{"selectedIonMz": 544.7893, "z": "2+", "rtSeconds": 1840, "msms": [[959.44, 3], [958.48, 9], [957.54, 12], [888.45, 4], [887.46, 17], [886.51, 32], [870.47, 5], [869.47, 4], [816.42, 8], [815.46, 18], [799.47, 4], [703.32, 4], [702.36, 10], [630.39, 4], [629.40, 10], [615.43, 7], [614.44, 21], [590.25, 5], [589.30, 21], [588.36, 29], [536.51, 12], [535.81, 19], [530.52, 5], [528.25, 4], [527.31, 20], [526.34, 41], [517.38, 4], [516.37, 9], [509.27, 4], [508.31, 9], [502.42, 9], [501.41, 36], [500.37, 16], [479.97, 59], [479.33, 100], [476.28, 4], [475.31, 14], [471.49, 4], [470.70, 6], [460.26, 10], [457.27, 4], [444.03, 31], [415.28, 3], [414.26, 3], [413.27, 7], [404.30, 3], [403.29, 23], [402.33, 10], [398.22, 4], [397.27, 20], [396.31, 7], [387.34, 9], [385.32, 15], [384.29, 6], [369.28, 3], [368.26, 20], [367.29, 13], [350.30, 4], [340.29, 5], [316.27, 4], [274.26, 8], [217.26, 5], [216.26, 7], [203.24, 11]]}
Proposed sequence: AM(ox)QLQNLAAL (0.99)
Modified residues: oxidation on M2 | Precursor error: -5.1 ppm | Share of listed intensity explained: 31% | Cleavages seen: 7 of 9 | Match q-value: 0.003 | Observed mass: 1087.564 Da | Peptide ends: one end was not made by the enzyme | Stretches of unproven order: A1-M2, Q3-L4
Peak identities: 203.24 = y2, 274.26 = y3, 387.34 = y4, 460.26 = b4, 501.41 = y5, 502.42 = y5+i, 535.81 = precursor-H2O^2, 588.36 = b5, 629.40 = y6, 630.39 = y6+i, 702.36 = b6, 703.32 = b6+i, 815.46 = b7, 816.42 = b7+i, 869.47 = b8-NH3, 870.47 = y8, 886.51 = b8, 887.46 = b8+i, 957.54 = b9, 958.48 = b9+i

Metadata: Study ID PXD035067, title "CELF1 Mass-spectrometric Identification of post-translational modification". The sample was taken from Homo sapiens. The sample: strain: MCF-10A; material: cells, GFP-CELF1 immunoprecipitate gel band; genotype: overexpression of GFP-tagged wild-type CELF1; extract: chymotrypsin digest. Proteins were cut into peptides with chymotrypsin. Precursors were fragmented using CID; instrument: Orbitrap Fusion Lumos. Fragment m/z values are accurate only to about 0.5.